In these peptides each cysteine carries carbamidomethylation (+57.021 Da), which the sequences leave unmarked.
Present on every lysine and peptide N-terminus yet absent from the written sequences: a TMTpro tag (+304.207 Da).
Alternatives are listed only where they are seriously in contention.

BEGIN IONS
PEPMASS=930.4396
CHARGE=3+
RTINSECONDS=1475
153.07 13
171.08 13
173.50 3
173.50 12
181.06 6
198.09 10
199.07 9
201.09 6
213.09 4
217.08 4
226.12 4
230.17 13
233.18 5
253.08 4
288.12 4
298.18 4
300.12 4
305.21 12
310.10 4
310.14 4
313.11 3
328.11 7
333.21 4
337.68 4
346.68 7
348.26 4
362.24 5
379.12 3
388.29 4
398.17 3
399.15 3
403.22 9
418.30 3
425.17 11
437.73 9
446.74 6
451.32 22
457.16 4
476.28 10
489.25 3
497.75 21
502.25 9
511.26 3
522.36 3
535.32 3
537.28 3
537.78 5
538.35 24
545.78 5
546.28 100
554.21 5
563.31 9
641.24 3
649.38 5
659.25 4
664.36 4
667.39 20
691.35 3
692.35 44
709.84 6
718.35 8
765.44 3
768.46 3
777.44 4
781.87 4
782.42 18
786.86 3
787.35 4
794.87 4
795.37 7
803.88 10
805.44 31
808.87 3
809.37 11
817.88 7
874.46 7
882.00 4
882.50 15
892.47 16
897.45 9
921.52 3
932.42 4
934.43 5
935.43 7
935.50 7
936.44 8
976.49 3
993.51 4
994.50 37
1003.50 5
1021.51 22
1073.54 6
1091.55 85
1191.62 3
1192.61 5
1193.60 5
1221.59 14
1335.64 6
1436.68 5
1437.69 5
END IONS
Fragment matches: 451.32 y1 | 538.35 y2 | 667.39 y3 | 782.42 y4 | 897.45 y5 | 994.50 y6 | 497.75 y6(2+) | 1091.55 y7 | 546.28 y7(2+) | 362.24 b1 | 476.28 b2 | 563.31 b3 | 692.35 b4 | 805.44 b5 | 892.47 b6 | 1021.51 b7 | 1221.59 b9 | 1335.64 b10 | 649.38 y3-18 | 976.49 y6-18 | 1073.54 y7-18 | 537.28 y7-18(2+) | 874.46 b6-18 | 1003.50 b7-18 | 535.32 a3 | 664.36 a4 | 777.44 a5 | 1193.60 a9 | 199.07 internal SE-18 | 201.09 internal EA | 213.09 internal PD | 217.08 internal SE | 288.12 internal SEA | 310.14 internal PPD | 328.11 internal PDD | 425.17 internal PPDD | 457.16 internal PDDE | 554.21 internal PPDDE | 641.24 internal PPDDES | 305.21 tag ion
Possible sequences:
1. GNSELSEAENM(+15.99)DTPPDDESK	secure, 99%
Modified residues: oxidation on M11
Molecular formula: C101[13C]14H183N25[15N]4O48S
Species: Rattus norvegicus
Precursor neutral mass: 2788.297 Da
Residues the ladder does not order: A8-E9, M11-T13

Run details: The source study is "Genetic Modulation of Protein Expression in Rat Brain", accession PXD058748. Origin (species): Rattus norvegicus. Sample conditions: material: whole brain. Digestion of the proteins employed trypsin. Spectra were recorded on Orbitrap Fusion using HCD fragmentation.